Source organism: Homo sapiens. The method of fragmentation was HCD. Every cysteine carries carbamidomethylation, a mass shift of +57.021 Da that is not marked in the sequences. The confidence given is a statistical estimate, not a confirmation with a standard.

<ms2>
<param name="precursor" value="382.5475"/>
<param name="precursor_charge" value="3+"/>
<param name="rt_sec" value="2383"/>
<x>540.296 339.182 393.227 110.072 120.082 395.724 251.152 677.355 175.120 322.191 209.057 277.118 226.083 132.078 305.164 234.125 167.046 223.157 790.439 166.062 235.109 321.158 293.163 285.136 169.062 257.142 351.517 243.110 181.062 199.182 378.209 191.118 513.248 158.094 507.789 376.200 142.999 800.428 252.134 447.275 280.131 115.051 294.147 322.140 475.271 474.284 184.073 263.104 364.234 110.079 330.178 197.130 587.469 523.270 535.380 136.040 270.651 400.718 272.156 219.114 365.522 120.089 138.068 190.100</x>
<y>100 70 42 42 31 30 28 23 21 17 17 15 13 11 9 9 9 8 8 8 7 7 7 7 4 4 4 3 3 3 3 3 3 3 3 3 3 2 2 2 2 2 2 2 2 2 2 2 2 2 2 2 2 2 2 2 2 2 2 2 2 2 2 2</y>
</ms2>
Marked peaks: 175.120: y1+ +R | 322.191: y2+ +F | 393.227: y3+ +A | 540.296: y4+ +F | 270.651: y4++ | 677.355: y5+ +H | 339.182: y5++ | 790.439: y6+ +L | 395.724: y6++ | 243.110: b2+ +NQ | 158.094: y1-NH3+ | 305.164: y2-NH3+ | 376.200: y3-NH3+ | 523.270: y4-NH3+ | 226.083: b2-NH3+ | 191.118: int. FA-CO | 219.114: int. FA | 223.157: int. LH-CO | 251.152: int. LH | 257.142: int. HF-CO | 285.136: int. HF | 364.234: int. LLH | 110.072: immonium H | 120.082: immonium F
Top candidate: NQLLHFAFR, near certain
Mods: none
Elemental formula: C54H80N16O12
Monoisotopic mass: 1144.6142 Da
Precursor error: +5.7 ppm
Share of listed intensity explained: 74%
Species: Homo sapiens
Precursor neutral mass: 1144.621 Da
Residues whose order the peaks leave open: N1-Q2